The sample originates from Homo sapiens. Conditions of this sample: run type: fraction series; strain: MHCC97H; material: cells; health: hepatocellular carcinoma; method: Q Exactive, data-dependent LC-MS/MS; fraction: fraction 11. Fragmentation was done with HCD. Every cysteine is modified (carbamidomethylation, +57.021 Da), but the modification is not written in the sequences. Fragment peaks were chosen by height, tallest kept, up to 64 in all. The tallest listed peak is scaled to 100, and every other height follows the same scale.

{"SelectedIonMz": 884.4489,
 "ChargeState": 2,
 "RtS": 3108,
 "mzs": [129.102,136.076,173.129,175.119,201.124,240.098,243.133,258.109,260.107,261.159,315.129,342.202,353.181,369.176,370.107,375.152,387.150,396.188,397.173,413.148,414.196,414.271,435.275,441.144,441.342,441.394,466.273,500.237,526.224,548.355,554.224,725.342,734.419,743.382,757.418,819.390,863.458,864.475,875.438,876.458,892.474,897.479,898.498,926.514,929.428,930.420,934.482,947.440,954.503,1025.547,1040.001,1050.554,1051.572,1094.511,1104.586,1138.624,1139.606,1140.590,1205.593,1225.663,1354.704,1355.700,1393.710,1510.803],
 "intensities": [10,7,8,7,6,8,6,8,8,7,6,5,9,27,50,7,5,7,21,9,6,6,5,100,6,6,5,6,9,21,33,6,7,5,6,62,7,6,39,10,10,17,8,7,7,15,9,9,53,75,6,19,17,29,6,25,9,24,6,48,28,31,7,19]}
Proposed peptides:
- QEGVESLAGYADIFLR, 99%
Modified residues: none
Formula: C79H122N20O26
Monoisotopic mass: 1766.8839 Da
Explained intensity: 43%
Cleavages seen: 12 of 15
Protein: Propionyl-CoA carboxylase beta chain, mitochondrial (PCCB, P05166)
Observed mass: 1766.883 Da
Annotation:
| m/z | ion |
|---|---|
| 175.12 | y1 |
| 435.28 | y3 |
| 548.36 | y4 |
| 734.42 | y6 |
| 897.48 | y7 |
| 954.50 | y8 |
| 1025.55 | y9 |
| 1138.62 | y10 |
| 1225.66 | y11 |
| 1354.70 | y12 |
| 1510.80 | y14 |
| 258.11 | b2 |
| 315.13 | b3 |
| 414.20 | b4 |
| 240.10 | b2-H2O |
| 396.19 | b4-H2O |
| 397.17 | b4-NH3 |
| 526.22 | b5-NH3 |
| 725.34 | b7-H2O |
| 875.44 | precursor-H2O++ |
| 136.08 | imm(Y) |
| 1355.70 | y12 13C |